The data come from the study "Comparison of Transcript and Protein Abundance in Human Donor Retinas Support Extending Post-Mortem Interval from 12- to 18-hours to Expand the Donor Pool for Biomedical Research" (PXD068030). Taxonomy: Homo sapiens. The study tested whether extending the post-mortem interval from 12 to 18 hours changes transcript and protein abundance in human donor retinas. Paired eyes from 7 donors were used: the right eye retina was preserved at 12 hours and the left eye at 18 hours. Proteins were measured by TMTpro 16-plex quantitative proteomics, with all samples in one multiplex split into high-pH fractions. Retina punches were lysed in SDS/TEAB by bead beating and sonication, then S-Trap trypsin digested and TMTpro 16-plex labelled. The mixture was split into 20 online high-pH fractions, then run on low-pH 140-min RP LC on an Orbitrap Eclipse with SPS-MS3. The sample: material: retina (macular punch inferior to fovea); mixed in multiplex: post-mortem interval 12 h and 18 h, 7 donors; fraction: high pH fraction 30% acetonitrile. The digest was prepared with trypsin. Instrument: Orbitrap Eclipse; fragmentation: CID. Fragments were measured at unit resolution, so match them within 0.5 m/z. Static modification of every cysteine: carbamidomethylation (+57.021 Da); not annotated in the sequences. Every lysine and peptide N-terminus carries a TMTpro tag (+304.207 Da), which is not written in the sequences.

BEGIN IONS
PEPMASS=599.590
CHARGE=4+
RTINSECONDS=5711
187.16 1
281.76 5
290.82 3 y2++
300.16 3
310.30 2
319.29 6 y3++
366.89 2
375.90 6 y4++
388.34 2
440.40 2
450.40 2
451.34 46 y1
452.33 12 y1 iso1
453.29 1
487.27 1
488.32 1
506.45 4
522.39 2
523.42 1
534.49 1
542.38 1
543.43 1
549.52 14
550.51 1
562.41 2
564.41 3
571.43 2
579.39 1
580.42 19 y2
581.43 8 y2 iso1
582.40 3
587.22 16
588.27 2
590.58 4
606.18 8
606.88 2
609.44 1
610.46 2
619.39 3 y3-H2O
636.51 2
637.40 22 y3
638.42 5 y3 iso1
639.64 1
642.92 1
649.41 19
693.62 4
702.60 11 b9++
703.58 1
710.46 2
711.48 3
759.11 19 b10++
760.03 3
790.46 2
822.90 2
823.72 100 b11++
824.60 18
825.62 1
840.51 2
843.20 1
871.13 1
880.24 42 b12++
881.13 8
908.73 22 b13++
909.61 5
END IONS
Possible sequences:
1. QVEELYHSLLELGEK 0.99
Share of listed intensity explained: 65%
Backbone bonds with an ion: 6 of 14
Protein: Spectrin alpha chain, non-erythrocytic 1 (SPTAN1, Q13813)
Position in protein: 1068-1082
Species: Homo sapiens
Neutral mass: 2394.331 Da
Residues the ladder does not order: Q1-L9